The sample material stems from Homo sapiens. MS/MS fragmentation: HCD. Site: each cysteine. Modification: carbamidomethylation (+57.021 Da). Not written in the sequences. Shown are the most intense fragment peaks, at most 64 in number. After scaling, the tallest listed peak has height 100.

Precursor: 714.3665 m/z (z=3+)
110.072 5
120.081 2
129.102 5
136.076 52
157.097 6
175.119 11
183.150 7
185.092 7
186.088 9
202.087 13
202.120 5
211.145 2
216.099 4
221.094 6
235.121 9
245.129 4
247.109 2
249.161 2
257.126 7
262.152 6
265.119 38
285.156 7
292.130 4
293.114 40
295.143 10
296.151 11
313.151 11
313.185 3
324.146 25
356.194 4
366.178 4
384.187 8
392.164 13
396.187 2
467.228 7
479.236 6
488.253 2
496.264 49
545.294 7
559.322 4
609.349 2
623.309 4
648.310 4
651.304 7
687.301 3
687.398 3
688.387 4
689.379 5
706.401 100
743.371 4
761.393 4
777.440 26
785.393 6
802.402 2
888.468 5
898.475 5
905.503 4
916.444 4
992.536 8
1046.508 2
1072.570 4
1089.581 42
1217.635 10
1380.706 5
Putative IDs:
1. YEVGQALYGAPSQAPLPHSR, probability 0.99
Mods: none | Molecular formula: C96H145N27O29 | Theoretical neutral mass: 2140.0702 Da | Cleavages seen: 12 of 19 | Protein: Coiled-coil domain-containing protein 120 (CCDC120, Q96HB5) | Location: 595-614 | Taxon: Homo sapiens | Measured neutral mass: 2140.078 Da | Order not fixed by the main ion series: Y1-E2, V3-L7, G9-A10, P17-H18
Peak labels: immonium H = 110.072, int VG-CO = 129.102, immonium Y = 136.076, int VG = 157.097, y1 = 175.119, int PL-CO = 183.150, int PS = 185.092, int GQ = 186.088, int PL = 211.145, int SQ = 216.099, int YG = 221.094, int PH = 235.121, y2-NH3 = 245.129, int GQA = 257.126, y2 = 262.152, a2 = 265.119, int VGQ = 285.156, int YGA = 292.130, b2 = 293.114, int PSQ-H2O = 295.143, int PSQ = 313.151, int QAL = 313.185, int VGQA = 356.194, int APSQ = 384.187, y4-NH3 = 479.236, y9-NH3++ = 488.253, y4 = 496.264, y10++ = 545.294, y5 = 609.349, y6-H2O = 688.387, y6-NH3 = 689.379, y6 = 706.401, b7-H2O = 743.371, b7 = 761.393, y7 = 777.440, y8-NH3 = 888.468, y8 = 905.503, y9 = 992.536, y10 = 1089.581, y12 = 1217.635, y13 = 1380.706